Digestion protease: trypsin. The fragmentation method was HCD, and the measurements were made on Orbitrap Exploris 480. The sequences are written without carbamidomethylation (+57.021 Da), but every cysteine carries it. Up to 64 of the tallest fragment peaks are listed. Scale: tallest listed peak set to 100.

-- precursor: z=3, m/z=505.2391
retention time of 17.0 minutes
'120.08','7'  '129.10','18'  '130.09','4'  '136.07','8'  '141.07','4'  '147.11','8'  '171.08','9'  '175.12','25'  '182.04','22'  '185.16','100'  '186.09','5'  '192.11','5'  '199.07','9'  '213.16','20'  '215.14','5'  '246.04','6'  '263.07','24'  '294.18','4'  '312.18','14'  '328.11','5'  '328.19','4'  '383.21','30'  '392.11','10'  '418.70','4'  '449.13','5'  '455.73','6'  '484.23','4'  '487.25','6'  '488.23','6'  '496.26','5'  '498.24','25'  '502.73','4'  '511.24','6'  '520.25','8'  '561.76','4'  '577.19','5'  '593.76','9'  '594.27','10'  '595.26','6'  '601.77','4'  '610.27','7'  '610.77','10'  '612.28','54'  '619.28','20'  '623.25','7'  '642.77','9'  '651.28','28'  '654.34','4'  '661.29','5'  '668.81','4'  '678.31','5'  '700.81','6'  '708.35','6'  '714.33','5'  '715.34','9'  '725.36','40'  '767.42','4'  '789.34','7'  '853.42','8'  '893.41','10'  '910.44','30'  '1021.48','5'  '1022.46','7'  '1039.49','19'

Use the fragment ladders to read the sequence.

The uncharged mass of the precursor at m/z 505.2391 (3+) is 1512.695 Da.

For the y series, read from the C-terminus and start from water plus a proton (19.018):
y1 175.12: +156.10 = R
y2 312.18: +137.06 = H
y3 383.21: +71.03 = A
y4 498.24: +115.03 = D
y5 612.28: +114.04 = N
y6 725.36: +113.08 = L/I
y7 853.42: +128.06 = Q
y8 910.44: +57.02 = G
y9 1039.49: +129.05 = E
Spacing between the final y ion and MH+: 474.21 = unidentified residues

b series, reading in from the N-terminus, initial value a proton (1.007):
b2 213.16: +212.15 = a gap that fits L/I + V (order open)
b3 328.19: +115.03 = D
b ion 789.34: +461.15 = unidentified residues

Between the cleavages of b 328.19 and y 1039.49, by the precursor mass: 147.03 = M(+15.99)

Putting the steps together: [212.15]DM[+15.9949]EGQLNDAHR. This is not a full sequence. Read L as L or I.

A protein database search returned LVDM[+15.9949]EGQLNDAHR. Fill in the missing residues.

The gap of 212.15 is LV, calculated 212.152.
Total: 1512.699 Da calculated, 1512.695 Da from the precursor.

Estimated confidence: high
Labelled peaks:
185.16 → a2
612.28 → y5
725.36 → y6
910.44 → y8
383.21 → y3
651.28 → y11^2+
175.12 → y1
498.24 → y4
263.07 → int DM[+15.9949]
213.16 → b2
619.28 → y11-CH4SO^2+
1039.49 → y9
312.18 → y2
594.27 → y5-H2O
893.41 → y8-NH3
392.11 → int DM[+15.9949]E
593.76 → y10^2+
642.77 → y11-NH3^2+
520.25 → y9^2+
853.42 → y7
789.34 → b7
1022.46 → y9-NH3
455.73 → y8^2+
700.81 → y12^2+
595.26 → y5-NH3
511.24 → y9-H2O^2+
449.13 → int DM[+15.9949]EG
192.11 → y3^2+
186.09 → int GQ
1021.48 → y9-H2O
668.81 → y12-CH4SO^2+
328.19 → b3
561.76 → y10-CH4SO^2+
418.70 → y7-NH3^2+